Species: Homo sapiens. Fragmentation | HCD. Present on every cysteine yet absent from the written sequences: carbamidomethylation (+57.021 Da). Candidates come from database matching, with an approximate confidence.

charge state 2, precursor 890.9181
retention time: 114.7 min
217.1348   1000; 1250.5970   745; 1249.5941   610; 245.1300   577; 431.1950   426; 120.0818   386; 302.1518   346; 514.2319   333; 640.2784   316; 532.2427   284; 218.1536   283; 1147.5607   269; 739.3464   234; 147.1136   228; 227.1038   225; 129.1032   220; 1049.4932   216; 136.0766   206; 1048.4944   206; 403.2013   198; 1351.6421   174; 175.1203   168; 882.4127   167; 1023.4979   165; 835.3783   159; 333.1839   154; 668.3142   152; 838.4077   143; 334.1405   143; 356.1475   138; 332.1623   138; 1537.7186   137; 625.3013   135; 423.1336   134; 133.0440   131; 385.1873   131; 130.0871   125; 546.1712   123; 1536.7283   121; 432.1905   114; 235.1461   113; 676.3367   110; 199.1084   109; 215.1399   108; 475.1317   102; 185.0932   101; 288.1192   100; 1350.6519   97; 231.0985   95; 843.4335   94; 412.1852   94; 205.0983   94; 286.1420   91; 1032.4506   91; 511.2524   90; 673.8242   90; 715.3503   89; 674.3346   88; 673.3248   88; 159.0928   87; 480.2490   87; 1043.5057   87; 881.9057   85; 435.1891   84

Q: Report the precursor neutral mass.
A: Subtract 1.00728 from the m/z and multiply the result by 2: 1779.822 Da.

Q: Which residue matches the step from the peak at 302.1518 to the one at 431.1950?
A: Observed 129.0432, residue mass 129.0426, matched to glutamate (E).

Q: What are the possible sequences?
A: PFGETPEGQVVCFDAK
Estimated probability: 99%

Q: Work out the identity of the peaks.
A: 120.0818 = imm(F), 129.1032 = y1-H2O, 130.0871 = y1-NH3, 133.0440 = imm(C(cam)), 147.1136 = y1, 199.1084 = int(TP), 205.0983 = int(FG), 217.1348 = a2, 218.1536 = y2, 227.1038 = int(PE), 231.0985 = int(ET), 245.1300 = b2, 288.1192 = int(GET), 302.1518 = b3, 334.1405 = int(FGE), 403.2013 = a4, 412.1852 = int(PEGQ), 423.1336 = int(CFD), 431.1950 = b4, 435.1891 = int(FGET), 480.2490 = y4, 511.2524 = int(PEGQV), 514.2319 = b5-H2O, 532.2427 = b5, 625.3013 = y11^2, 640.2784 = y5, 739.3464 = y6, 881.9057 = precursor-H2O^2, 882.4127 = precursor-NH3^2, 1023.4979 = y9, 1249.5941 = y11, 1250.5970 = y11 iso1, 1350.6519 = y12

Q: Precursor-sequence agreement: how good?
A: The calculated m/z equals 890.9142; accordingly, the error equals +4.4 ppm.

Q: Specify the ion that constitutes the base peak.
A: At m/z 217.1348: a2, corresponding to the first 2 residues (PF), charge 1+, minus CO.

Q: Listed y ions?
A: y1, y2, y4, y5, y6, y9, y11 and y12.

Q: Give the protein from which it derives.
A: Succinate--CoA ligase [GDP-forming] subunit beta, mitochondrial (SUCLG2, Q96I99), residues 244 to 259.